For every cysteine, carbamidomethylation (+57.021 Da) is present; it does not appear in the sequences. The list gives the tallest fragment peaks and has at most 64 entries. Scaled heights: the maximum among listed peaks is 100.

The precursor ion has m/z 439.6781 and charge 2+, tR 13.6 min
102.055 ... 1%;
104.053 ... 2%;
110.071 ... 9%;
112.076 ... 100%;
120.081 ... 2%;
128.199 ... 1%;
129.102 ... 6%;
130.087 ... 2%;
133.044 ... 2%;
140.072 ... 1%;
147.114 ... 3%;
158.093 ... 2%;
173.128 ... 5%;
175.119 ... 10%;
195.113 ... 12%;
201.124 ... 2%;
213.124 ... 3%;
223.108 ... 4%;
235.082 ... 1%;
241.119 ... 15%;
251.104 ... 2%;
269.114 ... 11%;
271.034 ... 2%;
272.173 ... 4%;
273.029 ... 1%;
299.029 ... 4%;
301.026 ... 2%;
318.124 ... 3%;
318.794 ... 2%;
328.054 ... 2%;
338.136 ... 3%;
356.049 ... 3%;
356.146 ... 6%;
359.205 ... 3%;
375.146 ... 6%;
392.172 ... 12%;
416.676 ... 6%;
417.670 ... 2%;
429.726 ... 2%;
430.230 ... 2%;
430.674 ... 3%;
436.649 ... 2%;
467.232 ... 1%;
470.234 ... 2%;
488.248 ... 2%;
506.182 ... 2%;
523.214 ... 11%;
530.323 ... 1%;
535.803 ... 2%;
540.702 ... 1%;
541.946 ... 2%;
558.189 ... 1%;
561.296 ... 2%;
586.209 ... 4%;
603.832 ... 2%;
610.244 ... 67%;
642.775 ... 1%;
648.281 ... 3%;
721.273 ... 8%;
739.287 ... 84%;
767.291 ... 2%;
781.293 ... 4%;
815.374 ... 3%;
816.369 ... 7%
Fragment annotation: 112.076 a1, 739.287 y6, 610.244 y5, 241.119 a2, 392.172 y3, 523.214 y4, 269.114 b2, 175.119 y1, 721.273 y6-H2O, 356.146 b3, 375.146 y3-NH3, 430.674 parent-H2O^2, 318.124 y2-NH3, 338.136 b3-H2O, 251.104 b2-H2O, 158.093 y1-NH3, 104.053 immonium M, 133.044 immonium C(cam), 506.182 y4-NH3, 102.055 immonium E, 140.072 b1
Leading candidate: (ac)-PESMGCR, confident, 99%
PTMs: acetylation on the N-terminus
Chemical formula: C33H55N11O13S2
Theoretical neutral mass: 877.3422 Da
Share of listed intensity explained: 74%
From protein: Thyroglobulin (TG, P01266)
Residues: 1830-1836
Residues the ladder does not order: G5-C6

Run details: organism=Homo sapiens. The digest was prepared with trypsin. How were the ions fragmented? By HCD.